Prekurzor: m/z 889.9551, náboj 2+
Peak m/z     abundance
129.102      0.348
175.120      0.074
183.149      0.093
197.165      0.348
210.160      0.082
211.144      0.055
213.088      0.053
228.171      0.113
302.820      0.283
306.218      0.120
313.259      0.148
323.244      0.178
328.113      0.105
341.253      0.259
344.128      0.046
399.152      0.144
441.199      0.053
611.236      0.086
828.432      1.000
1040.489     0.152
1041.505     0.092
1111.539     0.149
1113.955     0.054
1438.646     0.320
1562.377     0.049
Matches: {"KVIPDDAPDPNGSAVQR": 0.90}
Molecular formula: C75H123N23O27; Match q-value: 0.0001; Measured neutral mass: 1777.896 Da; Cleavage: one end was not made by the enzyme; Stretches of unproven order: K1-V2, P4-D6, A7-D9, P10-Q16
Fragment assignments:
175.120: y1 +R
828.432: y8
1111.539: y11 +APD
1438.646: y14 +PDD
228.171: b2 +KV
341.253: b3 +I
210.160: b2-H2O
211.144: b2-NH3
323.244: b3-H2O
313.259: a3
213.088: int PD
328.113: int PDD
399.152: int PDDA
441.199: int IPDD

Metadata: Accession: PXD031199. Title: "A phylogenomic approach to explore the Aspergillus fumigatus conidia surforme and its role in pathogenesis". Trypsin shaving of 1e9 conidia for 5 min at 37 C, filtered, acidified, dried; nanoLC (C18, 90 min gradient) on Q Exactive HF, Top15 DDA, positive mode. Sample conditions: material: conidial surface peptides (trypsin shaving); medium: potato dextrose agar. The enzyme used for digestion was trypsin. Data acquired on Q Exactive HF.